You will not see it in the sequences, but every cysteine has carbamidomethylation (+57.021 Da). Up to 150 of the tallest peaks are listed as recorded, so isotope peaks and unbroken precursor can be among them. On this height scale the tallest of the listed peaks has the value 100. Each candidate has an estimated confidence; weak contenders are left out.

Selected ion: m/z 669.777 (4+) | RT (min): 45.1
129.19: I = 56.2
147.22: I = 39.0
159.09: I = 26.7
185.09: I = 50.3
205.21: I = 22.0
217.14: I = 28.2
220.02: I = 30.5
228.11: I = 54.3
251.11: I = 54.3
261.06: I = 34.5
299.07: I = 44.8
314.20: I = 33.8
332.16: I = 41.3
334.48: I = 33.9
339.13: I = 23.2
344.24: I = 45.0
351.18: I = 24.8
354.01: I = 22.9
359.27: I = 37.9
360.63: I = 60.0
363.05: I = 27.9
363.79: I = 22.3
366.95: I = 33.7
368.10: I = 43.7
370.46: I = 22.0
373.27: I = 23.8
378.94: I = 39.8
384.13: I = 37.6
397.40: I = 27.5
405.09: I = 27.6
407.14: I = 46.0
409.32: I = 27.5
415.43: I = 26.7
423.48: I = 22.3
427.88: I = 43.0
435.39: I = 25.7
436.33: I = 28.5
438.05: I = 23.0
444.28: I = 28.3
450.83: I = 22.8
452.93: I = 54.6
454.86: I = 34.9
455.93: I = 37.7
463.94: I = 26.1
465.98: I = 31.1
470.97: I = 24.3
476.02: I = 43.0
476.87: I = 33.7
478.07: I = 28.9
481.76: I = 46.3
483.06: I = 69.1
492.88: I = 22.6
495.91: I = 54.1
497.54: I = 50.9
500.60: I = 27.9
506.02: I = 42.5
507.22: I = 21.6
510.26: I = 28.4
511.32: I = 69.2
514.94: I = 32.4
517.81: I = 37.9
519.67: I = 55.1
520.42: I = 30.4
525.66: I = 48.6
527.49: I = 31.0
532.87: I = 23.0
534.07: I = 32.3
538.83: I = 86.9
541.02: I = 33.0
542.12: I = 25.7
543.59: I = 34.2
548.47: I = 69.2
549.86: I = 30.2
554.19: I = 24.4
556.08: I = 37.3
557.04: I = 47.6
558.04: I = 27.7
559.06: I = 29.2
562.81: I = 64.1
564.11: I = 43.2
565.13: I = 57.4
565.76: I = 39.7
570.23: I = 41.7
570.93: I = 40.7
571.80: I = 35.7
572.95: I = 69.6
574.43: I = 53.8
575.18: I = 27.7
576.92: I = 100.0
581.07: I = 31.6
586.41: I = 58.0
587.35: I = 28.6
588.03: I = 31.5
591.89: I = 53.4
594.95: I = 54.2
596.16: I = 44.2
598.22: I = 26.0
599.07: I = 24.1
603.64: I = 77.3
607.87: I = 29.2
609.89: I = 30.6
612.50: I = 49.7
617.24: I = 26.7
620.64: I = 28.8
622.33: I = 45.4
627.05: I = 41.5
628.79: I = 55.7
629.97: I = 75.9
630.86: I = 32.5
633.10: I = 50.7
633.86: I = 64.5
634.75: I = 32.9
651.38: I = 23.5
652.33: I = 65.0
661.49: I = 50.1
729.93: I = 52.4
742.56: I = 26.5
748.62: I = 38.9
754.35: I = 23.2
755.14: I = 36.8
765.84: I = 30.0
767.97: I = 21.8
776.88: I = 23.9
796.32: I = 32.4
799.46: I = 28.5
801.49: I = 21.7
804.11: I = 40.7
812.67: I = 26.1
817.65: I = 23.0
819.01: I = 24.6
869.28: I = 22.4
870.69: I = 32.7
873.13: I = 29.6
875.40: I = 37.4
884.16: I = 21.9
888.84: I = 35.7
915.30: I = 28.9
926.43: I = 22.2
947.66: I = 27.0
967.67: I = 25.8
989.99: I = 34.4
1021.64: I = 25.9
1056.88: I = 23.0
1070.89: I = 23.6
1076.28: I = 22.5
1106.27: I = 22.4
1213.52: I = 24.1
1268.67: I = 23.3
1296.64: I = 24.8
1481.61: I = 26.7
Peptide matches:
  KVAENM(+15.99)DADEDNDDDNDNEHINK (prob. 0.98)
Modifications: oxidation on M6 | Share of listed intensity explained: 9% | Bond coverage: 11 of 22 | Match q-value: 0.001 | Observed mass: 2675.079 Da
Marked peaks:
147.22	y1
228.11	b2
261.06	y2
299.07	b3
435.39	y7(2+)
481.76	y12(3+)
495.91	b9(2+)
511.32	y4
754.35	y6
869.28	y7
875.40	b8
1213.52	y10

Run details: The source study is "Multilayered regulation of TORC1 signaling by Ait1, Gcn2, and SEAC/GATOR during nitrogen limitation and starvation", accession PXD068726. The sample was taken from Saccharomyces cerevisiae. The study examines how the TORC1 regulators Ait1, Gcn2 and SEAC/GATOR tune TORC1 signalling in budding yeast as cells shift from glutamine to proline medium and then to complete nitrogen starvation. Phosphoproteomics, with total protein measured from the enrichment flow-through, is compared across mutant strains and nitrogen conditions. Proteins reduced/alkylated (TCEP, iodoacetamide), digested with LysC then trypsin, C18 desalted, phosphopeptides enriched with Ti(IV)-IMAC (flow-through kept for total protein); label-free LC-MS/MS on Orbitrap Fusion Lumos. Peptides were produced with trypsin as the protease. The spectra were recorded on Orbitrap Fusion Lumos. Expect fragment mass errors of up to 0.5 m/z.